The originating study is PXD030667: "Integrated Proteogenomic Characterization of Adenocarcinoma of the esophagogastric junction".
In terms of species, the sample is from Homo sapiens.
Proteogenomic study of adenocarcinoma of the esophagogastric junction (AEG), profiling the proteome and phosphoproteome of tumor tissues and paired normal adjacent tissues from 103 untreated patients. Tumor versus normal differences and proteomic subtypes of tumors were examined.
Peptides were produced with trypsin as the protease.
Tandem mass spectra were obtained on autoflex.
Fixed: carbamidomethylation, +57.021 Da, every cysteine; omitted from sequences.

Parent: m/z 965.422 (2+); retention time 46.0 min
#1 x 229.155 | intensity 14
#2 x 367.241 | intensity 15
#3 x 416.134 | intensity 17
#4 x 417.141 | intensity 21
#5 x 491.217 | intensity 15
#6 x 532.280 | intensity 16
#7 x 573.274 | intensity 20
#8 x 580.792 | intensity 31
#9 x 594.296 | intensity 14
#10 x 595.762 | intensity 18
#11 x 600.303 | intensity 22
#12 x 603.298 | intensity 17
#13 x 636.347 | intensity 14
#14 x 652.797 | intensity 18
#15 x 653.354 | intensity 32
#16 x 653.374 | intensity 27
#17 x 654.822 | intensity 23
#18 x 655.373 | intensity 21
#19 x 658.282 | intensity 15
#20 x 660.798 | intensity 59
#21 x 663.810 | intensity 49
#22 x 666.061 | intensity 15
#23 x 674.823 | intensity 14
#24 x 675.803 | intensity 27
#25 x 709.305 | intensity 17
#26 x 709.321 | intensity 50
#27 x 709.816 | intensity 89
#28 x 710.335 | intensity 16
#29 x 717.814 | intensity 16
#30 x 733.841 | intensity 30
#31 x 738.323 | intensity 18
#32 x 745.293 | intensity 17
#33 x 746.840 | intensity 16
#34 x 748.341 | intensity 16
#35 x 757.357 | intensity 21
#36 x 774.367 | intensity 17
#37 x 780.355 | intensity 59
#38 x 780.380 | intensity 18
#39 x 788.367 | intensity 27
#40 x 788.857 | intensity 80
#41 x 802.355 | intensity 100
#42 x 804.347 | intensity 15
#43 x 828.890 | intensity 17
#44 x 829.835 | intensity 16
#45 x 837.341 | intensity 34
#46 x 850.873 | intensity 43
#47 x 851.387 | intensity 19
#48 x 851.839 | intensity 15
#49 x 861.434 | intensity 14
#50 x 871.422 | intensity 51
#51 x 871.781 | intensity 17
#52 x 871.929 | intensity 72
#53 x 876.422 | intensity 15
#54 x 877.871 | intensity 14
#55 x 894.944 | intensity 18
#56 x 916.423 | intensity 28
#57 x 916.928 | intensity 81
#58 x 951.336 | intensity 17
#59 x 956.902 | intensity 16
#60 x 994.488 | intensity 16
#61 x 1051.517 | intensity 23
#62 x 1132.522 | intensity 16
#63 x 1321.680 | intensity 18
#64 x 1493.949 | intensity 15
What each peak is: 229.155 y2, 636.347 b6-NH3, 653.374 b6, 709.321 b13-H3PO4²⁺, 802.355 b14-H3PO4²⁺, 850.873 b15-H3PO4²⁺, 877.871 y14-NH3²⁺, 916.423 p-H3PO4²⁺, 956.902 p-NH3²⁺, 994.488 b9, 1051.517 b10
Ranked matches:
  SAQPLRPEDGHCS[Phospho]WPL (90%)
Modified residues: phosphorylation on S13
Formula: C80H121N24O28PS
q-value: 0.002
Species: Homo sapiens
Precursor neutral mass: 1928.829 Da